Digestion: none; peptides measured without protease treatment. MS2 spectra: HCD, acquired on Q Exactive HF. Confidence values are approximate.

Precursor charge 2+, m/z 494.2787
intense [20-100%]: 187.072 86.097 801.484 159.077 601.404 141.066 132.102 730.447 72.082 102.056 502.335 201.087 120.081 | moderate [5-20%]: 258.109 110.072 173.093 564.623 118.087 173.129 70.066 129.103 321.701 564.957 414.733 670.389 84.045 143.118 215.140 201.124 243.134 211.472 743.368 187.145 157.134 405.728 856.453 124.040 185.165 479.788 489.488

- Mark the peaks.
  b2 187.072
Imm-L/I 86.097
y7 801.484
a2 159.077
y5 601.404
y1 132.102
y6 730.447
Imm-V 72.082
Imm-E 102.056
y4 502.335
internal EA 201.087
b3 258.109
internal EA-CO 173.093
Imm-E-H2O 84.045
internal TL 215.140
b7 743.368
internal TL-CO 187.145
b8 856.453

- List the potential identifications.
  GEAEVRTLL
Est. probability: 99%
Runners-up: none close

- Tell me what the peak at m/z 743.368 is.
  The peak at m/z 743.368 is b7: the first 7 residues (GEAEVRT), charge 1+.

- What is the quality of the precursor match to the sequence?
  With a calculated m/z of 494.2771, the error comes to +3.2 ppm.